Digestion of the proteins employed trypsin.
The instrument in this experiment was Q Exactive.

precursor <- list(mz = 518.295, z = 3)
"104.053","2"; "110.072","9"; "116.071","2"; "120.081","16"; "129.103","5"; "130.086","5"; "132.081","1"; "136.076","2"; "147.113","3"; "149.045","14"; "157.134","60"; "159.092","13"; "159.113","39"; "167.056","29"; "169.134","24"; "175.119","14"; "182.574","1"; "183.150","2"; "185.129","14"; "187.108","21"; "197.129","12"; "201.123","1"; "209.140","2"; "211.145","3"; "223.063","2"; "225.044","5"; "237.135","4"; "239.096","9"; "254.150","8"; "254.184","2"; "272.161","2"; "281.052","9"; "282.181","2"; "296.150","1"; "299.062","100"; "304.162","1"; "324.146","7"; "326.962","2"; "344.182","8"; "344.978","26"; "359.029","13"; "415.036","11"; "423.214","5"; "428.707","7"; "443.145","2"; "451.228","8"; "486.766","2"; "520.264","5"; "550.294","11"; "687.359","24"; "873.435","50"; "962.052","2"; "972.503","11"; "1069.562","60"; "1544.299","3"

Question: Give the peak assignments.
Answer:
* 110.072 = imm H
* 120.081 = imm F
* 157.134 = a(2)
* 159.092 = imm W
* 159.113 = SV-CO internal
* 169.134 = PV-CO internal
* 175.119 = y(1)
* 183.150 = LP-CO internal
* 185.129 = b(2)
* 187.108 = SV internal
* 197.129 = PV internal
* 201.123 = LS internal
* 209.140 = HV-CO internal
* 211.145 = LP internal
* 237.135 = HV internal
* 254.150 = b(3)-H2O
* 272.161 = b(3)
* 296.150 = WH-CO internal
* 304.162 = y(2)
* 324.146 = WH internal
* 344.182 = y(5) 2+
* 423.214 = VWH internal
* 428.707 = y(6)-NH3 2+
* 451.228 = y(3)
* 520.264 = PVWH internal
* 550.294 = y(4)
* 687.359 = y(5)
* 873.435 = y(6)
* 972.503 = y(7)
* 1069.562 = y(8)

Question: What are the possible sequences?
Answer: ALSVLPVWHVFER, very high, 99%